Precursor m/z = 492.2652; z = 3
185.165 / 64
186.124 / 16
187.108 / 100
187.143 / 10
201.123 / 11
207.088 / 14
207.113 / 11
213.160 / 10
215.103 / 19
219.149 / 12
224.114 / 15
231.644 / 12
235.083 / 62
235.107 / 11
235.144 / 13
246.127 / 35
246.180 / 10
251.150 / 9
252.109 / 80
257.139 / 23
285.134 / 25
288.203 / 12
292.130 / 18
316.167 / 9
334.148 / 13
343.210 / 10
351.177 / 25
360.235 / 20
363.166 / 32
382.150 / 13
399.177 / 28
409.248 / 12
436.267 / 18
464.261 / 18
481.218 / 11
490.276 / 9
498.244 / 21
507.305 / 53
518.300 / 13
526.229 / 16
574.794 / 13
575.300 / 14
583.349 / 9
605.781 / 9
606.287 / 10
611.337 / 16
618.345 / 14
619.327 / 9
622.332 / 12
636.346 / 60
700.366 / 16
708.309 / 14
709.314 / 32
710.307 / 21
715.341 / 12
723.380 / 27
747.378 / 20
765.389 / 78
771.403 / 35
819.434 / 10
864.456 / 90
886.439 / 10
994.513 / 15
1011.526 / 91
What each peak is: a2 185.165; b2 213.160; y2-NH3 343.210; VNH internal 351.177; y2 360.235; NHF internal 399.177; a4 436.267; b4 464.261; y3-NH3 490.276; VNHF internal 498.244; y3 507.305; y8++ 574.794; y8++ iso1 575.300; y4 636.346; y5-H2O 747.378; y5 765.389; y6 864.456; y7 1011.526
Putative peptide: LVNHFVEEFK[+57.0215]R (0.70); or anything else (0.30)
Measured neutral mass: 1473.774 Da

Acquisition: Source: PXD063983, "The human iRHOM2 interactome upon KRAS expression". The sample material stems from Homo sapiens. Recorded for this sample: material: cells (anti-HA immunoprecipitate); genotype: HA-iRhom2 wild type; treatment: KRAS G12V expression; medium: DMEM high glucose with 10% FBS; extract: anti-HA pull-down, on-bead tryptic digest. Digestion of the proteins employed trypsin. Instrument: Q Exactive; fragmentation: HCD.